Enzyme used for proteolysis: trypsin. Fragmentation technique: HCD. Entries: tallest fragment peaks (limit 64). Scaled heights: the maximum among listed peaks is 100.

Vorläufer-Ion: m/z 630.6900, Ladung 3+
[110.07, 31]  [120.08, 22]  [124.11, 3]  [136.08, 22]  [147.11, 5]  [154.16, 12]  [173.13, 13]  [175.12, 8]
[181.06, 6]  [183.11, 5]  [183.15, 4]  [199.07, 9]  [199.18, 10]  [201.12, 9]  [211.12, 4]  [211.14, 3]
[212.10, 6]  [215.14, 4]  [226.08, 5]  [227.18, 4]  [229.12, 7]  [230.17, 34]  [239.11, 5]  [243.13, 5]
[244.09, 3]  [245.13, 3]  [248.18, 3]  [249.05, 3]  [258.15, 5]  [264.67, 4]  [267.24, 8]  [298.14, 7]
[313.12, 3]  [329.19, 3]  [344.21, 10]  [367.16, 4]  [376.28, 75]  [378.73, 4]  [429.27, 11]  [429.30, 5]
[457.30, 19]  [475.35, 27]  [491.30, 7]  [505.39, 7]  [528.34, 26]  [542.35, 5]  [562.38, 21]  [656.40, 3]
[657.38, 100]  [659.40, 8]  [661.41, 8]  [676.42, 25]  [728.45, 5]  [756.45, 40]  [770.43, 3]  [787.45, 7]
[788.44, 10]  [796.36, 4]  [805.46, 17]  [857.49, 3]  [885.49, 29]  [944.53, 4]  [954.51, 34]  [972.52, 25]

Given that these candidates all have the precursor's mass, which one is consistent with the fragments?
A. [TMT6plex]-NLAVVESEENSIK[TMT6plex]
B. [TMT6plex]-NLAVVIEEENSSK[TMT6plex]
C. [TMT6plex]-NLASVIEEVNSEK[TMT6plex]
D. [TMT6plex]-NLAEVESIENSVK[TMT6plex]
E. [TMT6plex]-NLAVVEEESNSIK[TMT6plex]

D: [TMT6plex]-NLAEVESIENSVK[TMT6plex].

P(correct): 99%
Fragment assignments:
mz,ion
173.13,int SI-CO
183.11,int SI-H2O
201.12,int SI
215.14,int IE-CO
226.08,int EN-H2O
229.12,int EV
230.17,cleaved tag
243.13,int IE
244.09,int EN
344.21,b1
376.28,y1
429.30,a2
457.30,b2
475.35,y2
528.34,b3
562.38,y3
657.38,b4
659.40,y4-NH3
676.42,y4
728.45,a5
756.45,b5
787.45,y5-H2O
788.44,y5-NH3
805.46,y5
857.49,a6
885.49,b6
944.53,a7
954.51,b7-H2O
972.52,b7